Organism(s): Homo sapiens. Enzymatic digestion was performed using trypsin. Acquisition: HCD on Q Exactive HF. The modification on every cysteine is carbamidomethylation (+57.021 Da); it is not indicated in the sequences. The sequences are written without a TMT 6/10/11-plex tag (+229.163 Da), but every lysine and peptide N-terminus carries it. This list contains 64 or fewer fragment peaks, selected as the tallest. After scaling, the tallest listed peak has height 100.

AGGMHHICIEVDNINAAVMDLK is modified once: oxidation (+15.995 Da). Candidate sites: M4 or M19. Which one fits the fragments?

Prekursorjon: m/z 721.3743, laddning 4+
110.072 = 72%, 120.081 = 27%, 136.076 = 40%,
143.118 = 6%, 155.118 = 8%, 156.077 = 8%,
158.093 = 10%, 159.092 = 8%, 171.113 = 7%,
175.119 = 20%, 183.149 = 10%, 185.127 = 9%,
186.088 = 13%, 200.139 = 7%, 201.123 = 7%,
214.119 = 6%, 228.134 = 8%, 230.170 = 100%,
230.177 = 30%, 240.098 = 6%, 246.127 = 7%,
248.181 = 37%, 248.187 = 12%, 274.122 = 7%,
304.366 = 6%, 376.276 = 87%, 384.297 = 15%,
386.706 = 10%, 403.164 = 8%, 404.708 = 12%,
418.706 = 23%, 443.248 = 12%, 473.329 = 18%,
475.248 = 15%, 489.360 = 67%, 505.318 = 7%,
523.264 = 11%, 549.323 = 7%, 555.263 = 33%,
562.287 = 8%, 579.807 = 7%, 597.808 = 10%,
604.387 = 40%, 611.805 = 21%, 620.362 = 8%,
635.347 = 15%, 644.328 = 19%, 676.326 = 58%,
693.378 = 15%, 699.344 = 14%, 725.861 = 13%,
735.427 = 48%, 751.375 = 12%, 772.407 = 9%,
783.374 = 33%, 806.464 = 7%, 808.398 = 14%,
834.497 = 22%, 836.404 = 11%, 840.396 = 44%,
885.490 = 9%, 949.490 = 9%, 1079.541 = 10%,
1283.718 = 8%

Agreement with b10^2 at 676.326, y4 at 735.427 and b13^2 at 840.396 is found for M4 but not for M19. It sits on M4: AGGM[+15.9949]HHICIEVDNINAAVMDLK.

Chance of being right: 99%
Fragment matches:
Imm-H	110.07
int. AV-CO	143.12
int. NA-CO	158.09
int. AV	171.11
int. NA	186.09
int. NI-CO	200.14
int. NI	228.13
cleaved tag	230.17
int. IC-CO	246.13
int. IC	274.12
y1	376.28
int. CIE	403.16
b6^2	418.71
b7^2	475.25
y2	489.36
b8^2	555.26
b4	562.29
y3	604.39
b9^2	611.81
b5-CH4SO	635.35
b10^2	676.33
b5	699.34
b11^2	725.86
y4	735.43
b6-CH4SO	772.41
b12^2	783.37
y5	834.50
b6	836.40
b13^2	840.40
b7-CH4SO	885.49
b7	949.49